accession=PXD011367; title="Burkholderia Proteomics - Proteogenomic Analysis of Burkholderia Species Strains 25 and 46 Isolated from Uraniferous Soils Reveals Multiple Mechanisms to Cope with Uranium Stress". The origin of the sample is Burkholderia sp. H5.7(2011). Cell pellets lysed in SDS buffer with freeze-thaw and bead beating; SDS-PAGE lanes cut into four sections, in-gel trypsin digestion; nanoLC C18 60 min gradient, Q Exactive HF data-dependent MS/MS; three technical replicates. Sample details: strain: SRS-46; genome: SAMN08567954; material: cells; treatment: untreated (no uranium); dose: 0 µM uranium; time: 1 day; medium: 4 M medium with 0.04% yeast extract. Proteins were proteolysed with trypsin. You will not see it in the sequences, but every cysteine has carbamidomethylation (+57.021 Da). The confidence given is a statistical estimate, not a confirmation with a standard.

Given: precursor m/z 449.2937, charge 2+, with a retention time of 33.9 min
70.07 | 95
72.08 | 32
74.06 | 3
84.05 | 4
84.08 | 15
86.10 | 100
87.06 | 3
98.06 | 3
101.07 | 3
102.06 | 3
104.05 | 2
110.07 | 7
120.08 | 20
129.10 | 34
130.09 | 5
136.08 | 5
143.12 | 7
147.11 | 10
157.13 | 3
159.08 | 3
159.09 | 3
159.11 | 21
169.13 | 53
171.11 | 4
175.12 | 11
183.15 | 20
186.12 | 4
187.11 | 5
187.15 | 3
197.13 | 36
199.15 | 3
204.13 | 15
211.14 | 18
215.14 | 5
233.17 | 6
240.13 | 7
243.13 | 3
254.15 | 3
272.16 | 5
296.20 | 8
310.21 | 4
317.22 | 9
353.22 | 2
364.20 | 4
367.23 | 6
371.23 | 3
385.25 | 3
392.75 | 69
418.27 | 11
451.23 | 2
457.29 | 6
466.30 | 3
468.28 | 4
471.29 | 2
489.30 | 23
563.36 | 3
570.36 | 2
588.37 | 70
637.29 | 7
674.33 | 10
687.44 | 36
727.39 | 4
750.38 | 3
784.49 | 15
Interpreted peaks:
m/z 86.10: imm. L/I
m/z 70.07: imm. P
m/z 588.37: y6
m/z 392.75: y8(2+)
m/z 169.13: internal-PV-28
m/z 197.13: internal-PV
m/z 687.44: y7
m/z 129.10: y1-18
m/z 72.08: imm. V
m/z 489.30: y5
m/z 183.15: a2
m/z 211.14: b2
m/z 204.13: y2
m/z 84.08: imm. K-17
m/z 784.49: y8
m/z 418.27: y4
m/z 147.11: y1
m/z 317.22: y3
m/z 296.20: internal-PVV
m/z 143.12: internal-VA-28
m/z 367.23: internal-PVVA
m/z 272.16: internal-VAT
m/z 215.14: internal-TL
m/z 130.09: y1-17
m/z 187.11: y2-17
m/z 186.12: y2-18
m/z 310.21: b3
m/z 468.28: internal-PVVAT
m/z 171.11: internal-VA
m/z 74.06: imm. T
m/z 563.36: b6-18
m/z 199.15: internal-VV
m/z 254.15: internal-VAT-18
m/z 371.23: internal-VVAT
m/z 187.15: internal-TL-28
m/z 385.25: internal-VATL
m/z 471.29: y5-18
m/z 570.36: y6-18
Interpretation: LPVVATLGK 99%
PTMs: none; Molecular formula: C42H76N10O11; Error: +3.7 ppm; Intensity explained: 83%; Bond coverage: 8 of 8; Order not fixed by the main ion series: none